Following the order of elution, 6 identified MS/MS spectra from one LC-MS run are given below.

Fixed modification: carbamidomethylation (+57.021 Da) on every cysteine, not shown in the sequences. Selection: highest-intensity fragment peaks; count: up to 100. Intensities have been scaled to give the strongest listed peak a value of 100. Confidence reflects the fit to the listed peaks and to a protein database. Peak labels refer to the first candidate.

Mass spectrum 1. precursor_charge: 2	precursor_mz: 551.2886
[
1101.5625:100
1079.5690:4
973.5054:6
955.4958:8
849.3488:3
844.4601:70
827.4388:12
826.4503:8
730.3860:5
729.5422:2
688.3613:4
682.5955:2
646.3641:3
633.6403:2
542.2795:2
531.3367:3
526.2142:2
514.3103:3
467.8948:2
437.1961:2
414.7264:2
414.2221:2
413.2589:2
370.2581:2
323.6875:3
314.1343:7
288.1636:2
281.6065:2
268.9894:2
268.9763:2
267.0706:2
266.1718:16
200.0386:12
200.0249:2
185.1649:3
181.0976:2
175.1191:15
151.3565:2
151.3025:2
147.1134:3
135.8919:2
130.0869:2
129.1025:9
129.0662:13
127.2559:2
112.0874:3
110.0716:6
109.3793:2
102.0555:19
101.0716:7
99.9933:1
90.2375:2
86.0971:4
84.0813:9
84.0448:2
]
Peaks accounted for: y1 +R at 175.1191 | y4 +TVR at 531.3367 | y5 +D at 646.3641 | y5²⁺ at 323.6875 | y7 +PT at 844.4601 | y8 +E at 973.5054 | b2 +GA at 129.0662 | y3-NH3 at 413.2589 | y4-NH3 at 514.3103 | y6-NH3 at 730.3860 | y7-H2O at 826.4503 | y7-NH3 at 827.4388 | y7-NH3²⁺ at 414.2221 | y8-H2O at 955.4958 | a2 at 101.0716 | precursor-H2O²⁺ at 542.2795 | precursor at 1101.5625 | internal-PTD at 314.1343 | imm E-H2O at 84.0448 | imm E at 102.0555 | imm R-NH3 at 112.0874
Peptide: GAEPTDTVRR
Match probability: 99%

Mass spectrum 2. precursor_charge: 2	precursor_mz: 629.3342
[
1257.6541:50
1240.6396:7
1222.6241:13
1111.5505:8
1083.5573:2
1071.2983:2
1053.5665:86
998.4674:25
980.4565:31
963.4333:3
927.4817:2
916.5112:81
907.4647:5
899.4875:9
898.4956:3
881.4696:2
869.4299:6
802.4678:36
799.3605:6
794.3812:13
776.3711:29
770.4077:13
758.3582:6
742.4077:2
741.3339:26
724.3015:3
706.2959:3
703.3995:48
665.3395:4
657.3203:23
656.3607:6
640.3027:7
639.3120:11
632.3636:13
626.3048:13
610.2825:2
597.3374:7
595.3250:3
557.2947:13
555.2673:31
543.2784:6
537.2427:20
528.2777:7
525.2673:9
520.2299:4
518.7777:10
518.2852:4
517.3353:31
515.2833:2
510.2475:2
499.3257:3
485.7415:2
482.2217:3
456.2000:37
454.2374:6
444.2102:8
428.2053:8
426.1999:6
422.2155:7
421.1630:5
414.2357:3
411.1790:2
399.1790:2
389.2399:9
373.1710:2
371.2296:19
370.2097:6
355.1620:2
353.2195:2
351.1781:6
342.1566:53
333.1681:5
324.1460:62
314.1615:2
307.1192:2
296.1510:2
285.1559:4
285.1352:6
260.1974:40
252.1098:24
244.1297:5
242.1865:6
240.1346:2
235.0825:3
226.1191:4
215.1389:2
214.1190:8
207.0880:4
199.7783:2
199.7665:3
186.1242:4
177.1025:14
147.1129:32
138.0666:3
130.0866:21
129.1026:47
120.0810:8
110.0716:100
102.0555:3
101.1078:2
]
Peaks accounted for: y1 +K at 147.1129 | y2 +L at 260.1974 | y3 +E at 389.2399 | y4 +K at 517.3353 | y5 +D at 632.3636 | y6 +A at 703.3995 | y7 +V at 802.4678 | y8 +N at 916.5112 | y9 +H at 1053.5665 | b3 +GFH at 342.1566 | b4 +N at 456.2000 | b5 +V at 555.2673 | b6 +A at 626.3048 | b7 +D at 741.3339 | b8 +K at 869.4299 | b9 +E at 998.4674 | b10 +L at 1111.5505 | y1-H2O at 129.1026 | y1-NH3 at 130.0866 | y2-H2O at 242.1865 | y3-H2O at 371.2296 | y4-H2O at 499.3257 | y8-H2O at 898.4956 | y8-NH3 at 899.4875 | y9-H2O²⁺ at 518.2852 | y9-NH3²⁺ at 518.7777 | b3-H2O at 324.1460 | b7-NH3 at 724.3015 | b9-H2O at 980.4565 | a2 at 177.1025 | a3 at 314.1615 | a4 at 428.2053 | a10 at 1083.5573 | precursor at 1257.6541 | internal-NV-CO at 186.1242 | internal-NV at 214.1190 | internal-DK at 244.1297 | internal-HN at 252.1098 | internal-FH at 285.1352 | internal-NVA at 285.1559 | internal-HNV at 351.1781 | internal-DKE-H2O at 355.1620 | internal-DKE at 373.1710 | internal-FHN at 399.1790 | internal-VADK at 414.2357 | internal-HNVA at 422.2155 | internal-ADKE at 444.2102 | imm K at 101.1078 | imm E at 102.0555 | imm H at 110.0716 | imm F at 120.0810
Peptide: GFHNVADKELK
Match probability: 99%

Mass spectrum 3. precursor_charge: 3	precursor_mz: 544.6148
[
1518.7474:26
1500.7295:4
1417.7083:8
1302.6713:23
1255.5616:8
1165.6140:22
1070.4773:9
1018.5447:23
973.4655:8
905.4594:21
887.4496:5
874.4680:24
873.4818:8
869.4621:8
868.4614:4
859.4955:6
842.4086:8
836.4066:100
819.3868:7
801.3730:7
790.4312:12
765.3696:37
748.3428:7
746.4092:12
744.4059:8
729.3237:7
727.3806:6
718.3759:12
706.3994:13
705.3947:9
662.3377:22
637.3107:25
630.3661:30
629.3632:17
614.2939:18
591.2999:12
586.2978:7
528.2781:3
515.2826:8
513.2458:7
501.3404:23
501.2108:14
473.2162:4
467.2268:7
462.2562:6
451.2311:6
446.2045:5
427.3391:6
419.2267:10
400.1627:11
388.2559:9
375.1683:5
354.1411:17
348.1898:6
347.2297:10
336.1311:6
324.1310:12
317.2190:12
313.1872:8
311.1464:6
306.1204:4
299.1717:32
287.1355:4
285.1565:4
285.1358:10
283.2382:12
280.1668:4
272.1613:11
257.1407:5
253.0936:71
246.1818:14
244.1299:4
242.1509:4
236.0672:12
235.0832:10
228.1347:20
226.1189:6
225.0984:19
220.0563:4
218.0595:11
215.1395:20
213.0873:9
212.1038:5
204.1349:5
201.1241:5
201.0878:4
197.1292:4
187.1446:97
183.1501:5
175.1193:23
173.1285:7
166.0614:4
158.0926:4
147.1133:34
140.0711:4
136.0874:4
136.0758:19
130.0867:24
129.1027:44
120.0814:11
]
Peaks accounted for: y1 +K at 147.1133 | y2 +V at 246.1818 | y3 +T at 347.2297 | y4 +D at 462.2562 | y5 +E at 591.2999 | y6 +A at 662.3377 | y7 +K at 790.4312 | y8 +D at 905.4594 | y9 +I at 1018.5447 | y10 +F at 1165.6140 | y11 +H at 1302.6713 | y12 +D at 1417.7083 | y13 +T at 1518.7474 | b2 +IT at 215.1395 | b4 +DH at 467.2268 | b5 +F at 614.2939 | b6 +I at 727.3806 | b7 +D at 842.4086 | y1-H2O at 129.1027 | y1-NH3 at 130.0867 | y8-H2O at 887.4496 | y13-H2O at 1500.7295 | b2-H2O at 197.1292 | a2 at 187.1446 | a5 at 586.2978 | internal-TDH-H2O at 336.1311 | internal-TDH at 354.1411 | internal-DHF at 400.1627 | internal-TDHF at 501.2108 | internal-DHFI at 513.2458 | imm F at 120.0814
Peptide: ITDHFIDKAEDTVK
Match probability: 99%
Apparently also in the isolation window: DHAQWFER [z=2] - y1 at 175.1193 | b2 at 253.0936 | b3 at 324.1310 | y3 at 451.2311 | y4 at 637.3107 | y5 at 765.3696 | y6 at 836.4066 | y7 at 973.4655

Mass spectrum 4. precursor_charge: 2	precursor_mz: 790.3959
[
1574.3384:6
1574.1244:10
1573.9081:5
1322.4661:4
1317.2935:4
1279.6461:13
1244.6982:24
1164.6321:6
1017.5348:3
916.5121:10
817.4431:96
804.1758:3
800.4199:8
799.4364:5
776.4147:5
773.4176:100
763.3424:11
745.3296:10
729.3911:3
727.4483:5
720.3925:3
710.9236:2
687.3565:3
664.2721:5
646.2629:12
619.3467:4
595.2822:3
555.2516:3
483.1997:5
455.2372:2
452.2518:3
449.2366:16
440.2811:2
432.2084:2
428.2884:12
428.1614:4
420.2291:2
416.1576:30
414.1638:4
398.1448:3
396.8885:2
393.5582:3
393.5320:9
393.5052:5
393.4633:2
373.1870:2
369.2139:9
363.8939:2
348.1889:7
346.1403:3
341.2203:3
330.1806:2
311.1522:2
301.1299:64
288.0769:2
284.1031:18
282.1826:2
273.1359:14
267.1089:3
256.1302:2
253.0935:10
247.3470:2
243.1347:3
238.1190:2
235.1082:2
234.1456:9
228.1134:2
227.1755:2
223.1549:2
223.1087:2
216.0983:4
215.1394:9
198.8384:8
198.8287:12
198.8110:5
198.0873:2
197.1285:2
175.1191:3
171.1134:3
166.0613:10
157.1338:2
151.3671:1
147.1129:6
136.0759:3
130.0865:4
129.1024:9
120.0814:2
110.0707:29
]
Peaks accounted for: y1 +K at 147.1129 | y2 +S at 234.1456 | y3 +N at 348.1889 | y4 +T at 449.2366 | y6 +GI at 619.3467 | y7 +T at 720.3925 | y8 +P at 817.4431 | y9 +V at 916.5121 | y11 +FT at 1164.6321 | y12 +D at 1279.6461 | b2 +YH at 301.1299 | b3 +D at 416.1576 | b5 +FT at 664.2721 | b6 +V at 763.3424 | y1-H2O at 129.1024 | y1-NH3 at 130.0865 | y3-H2O at 330.1806 | y4-NH3 at 432.2084 | y8-H2O at 799.4364 | y8-NH3 at 800.4199 | b3-H2O at 398.1448 | b5-H2O at 646.2629 | b6-H2O at 745.3296 | a2 at 273.1359 | internal-GI at 171.1134 | internal-VP at 197.1285 | internal-TN-H2O at 198.0873 | internal-IT at 215.1394 | internal-TN at 216.0983 | internal-PTG-H2O at 238.1190 | internal-HD at 253.0935 | internal-PTG at 256.1302 | internal-PTGI at 369.2139 | imm H at 110.0707 | imm F at 120.0814 | imm Y at 136.0759
Peptide: YHDFTVPTGITNSK
Match probability: 99%

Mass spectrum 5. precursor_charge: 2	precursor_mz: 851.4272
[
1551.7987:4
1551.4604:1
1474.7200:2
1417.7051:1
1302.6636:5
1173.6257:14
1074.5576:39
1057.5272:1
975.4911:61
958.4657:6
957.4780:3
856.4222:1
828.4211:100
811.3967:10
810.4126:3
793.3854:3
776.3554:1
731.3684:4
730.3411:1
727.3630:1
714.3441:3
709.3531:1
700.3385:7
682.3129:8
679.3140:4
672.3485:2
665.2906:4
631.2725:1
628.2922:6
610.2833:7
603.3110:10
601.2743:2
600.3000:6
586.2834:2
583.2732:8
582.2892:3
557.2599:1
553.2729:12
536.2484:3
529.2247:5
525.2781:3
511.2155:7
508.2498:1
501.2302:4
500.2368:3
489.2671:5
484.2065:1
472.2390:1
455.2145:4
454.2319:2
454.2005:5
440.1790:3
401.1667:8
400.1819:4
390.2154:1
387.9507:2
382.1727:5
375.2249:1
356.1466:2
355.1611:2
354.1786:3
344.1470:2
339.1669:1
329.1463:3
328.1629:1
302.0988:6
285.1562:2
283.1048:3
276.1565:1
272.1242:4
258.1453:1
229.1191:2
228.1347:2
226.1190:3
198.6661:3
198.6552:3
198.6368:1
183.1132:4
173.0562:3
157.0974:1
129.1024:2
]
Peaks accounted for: y2 +EK at 276.1565 | y3 +V at 375.2249 | y4 +N at 489.2671 | y5 +N at 603.3110 | y6 +Q at 731.3684 | y7 +P at 828.4211 | y8 +F at 975.4911 | y9 +V at 1074.5576 | y10 +V at 1173.6257 | y11 +E at 1302.6636 | y12 +D at 1417.7051 | y12²⁺ at 709.3531 | y13 +G at 1474.7200 | b3 +AGV at 228.1347 | b4 +G at 285.1562 | b5 +D at 400.1819 | b6 +E at 529.2247 | b7 +V at 628.2922 | b8 +V at 727.3630 | y1-H2O at 129.1024 | y2-H2O at 258.1453 | y4-NH3 at 472.2390 | y5-NH3 at 586.2834 | y6-NH3 at 714.3441 | y7-H2O at 810.4126 | y7-NH3 at 811.3967 | y8-H2O at 957.4780 | y8-NH3 at 958.4657 | y9-NH3 at 1057.5272 | b5-H2O at 382.1727 | b6-H2O at 511.2155 | b7-H2O at 610.2833 | b9-H2O at 856.4222 | a6 at 501.2302 | a7 at 600.3000 | internal-GV at 157.0974 | internal-GD at 173.0562 | internal-PQ at 226.1190 | internal-EV at 229.1191 | internal-VGD at 272.1242 | internal-GDE at 302.0988 | internal-NNV at 328.1629 | internal-GVGD at 329.1463 | internal-DEV at 344.1470 | internal-VGDE at 401.1667 | internal-PQNNV at 553.2729 | internal-PQNNVE at 682.3129
Peptide: AGVGDEVVFPQNNVEK
Match probability: 99%

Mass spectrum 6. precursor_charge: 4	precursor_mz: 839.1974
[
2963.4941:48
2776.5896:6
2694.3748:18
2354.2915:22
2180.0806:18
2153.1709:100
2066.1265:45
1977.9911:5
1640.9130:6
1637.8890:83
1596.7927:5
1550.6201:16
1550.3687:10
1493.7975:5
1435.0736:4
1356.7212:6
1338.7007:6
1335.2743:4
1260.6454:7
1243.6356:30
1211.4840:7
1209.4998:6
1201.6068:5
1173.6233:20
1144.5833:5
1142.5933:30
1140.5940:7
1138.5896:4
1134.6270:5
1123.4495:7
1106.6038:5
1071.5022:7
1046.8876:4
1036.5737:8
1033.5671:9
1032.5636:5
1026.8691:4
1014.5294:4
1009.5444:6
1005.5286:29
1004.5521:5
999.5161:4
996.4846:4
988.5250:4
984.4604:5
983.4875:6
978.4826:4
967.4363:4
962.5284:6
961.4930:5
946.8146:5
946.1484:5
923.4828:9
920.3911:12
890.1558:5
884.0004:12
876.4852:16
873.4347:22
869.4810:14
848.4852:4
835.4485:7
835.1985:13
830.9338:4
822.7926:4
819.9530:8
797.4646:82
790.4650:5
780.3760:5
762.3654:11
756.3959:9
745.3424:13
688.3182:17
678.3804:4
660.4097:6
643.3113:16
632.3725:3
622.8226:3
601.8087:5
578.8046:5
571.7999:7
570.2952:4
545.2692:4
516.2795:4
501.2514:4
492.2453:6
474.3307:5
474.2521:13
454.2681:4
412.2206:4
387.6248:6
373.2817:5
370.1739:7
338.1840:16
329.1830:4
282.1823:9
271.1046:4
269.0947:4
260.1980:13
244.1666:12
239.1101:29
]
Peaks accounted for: y2 +LK at 260.1980 | y3 +L at 373.2817 | y4 +T at 474.3307 | y5 +W at 660.4097 | y7 +SE at 876.4852 | y8 +E at 1005.5286 | y9 +H at 1142.5933 | y9²⁺ at 571.7999 | y10 +T at 1243.6356 | y11 +L at 1356.7212 | y14 +PAL at 1637.8890 | y19 at 2066.1265 | y19²⁺ at 1033.5671 | y20 +S at 2153.1709 | b3 +KAE at 329.1830 | b6 +TEE at 688.3182 | b7 +G at 745.3424 | b8 +K at 873.4347 | b9²⁺ +Q at 501.2514 | b11 +SI at 1201.6068 | b22²⁺ at 1106.6038 | b26 at 2694.3748 | y11-H2O at 1338.7007 | b4-H2O at 412.2206 | b9-H2O at 983.4875 | b9-NH3 at 984.4604 | b9-H2O²⁺ at 492.2453 | b10-NH3 at 1071.5022 | b28-H2O at 2963.4941 | internal-PAL at 282.1823
Peptide: KAETEEGKQSISGGSVKPALLTHESEWTLLK
Match probability: 99%
Apparently also in the isolation window: THVSEGEFGGITQHIGAYTVSTPK [z=3] - y2 at 244.1666 | b3 at 338.1840 | y9 at 923.4828 | y10 at 1036.5737 | y11 at 1173.6233

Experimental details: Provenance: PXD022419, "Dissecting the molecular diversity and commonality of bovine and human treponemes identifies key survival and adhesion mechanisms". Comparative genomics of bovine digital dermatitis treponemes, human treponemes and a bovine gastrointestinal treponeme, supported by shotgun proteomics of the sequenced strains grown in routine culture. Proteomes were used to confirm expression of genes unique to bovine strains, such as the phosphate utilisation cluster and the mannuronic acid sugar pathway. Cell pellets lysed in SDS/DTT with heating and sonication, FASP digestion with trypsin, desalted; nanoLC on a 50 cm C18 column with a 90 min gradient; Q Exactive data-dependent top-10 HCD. Experimental condition: organism: Treponema phagedenis; material: cell pellet. The digest was prepared with trypsin. The measurements were made on Q Exactive.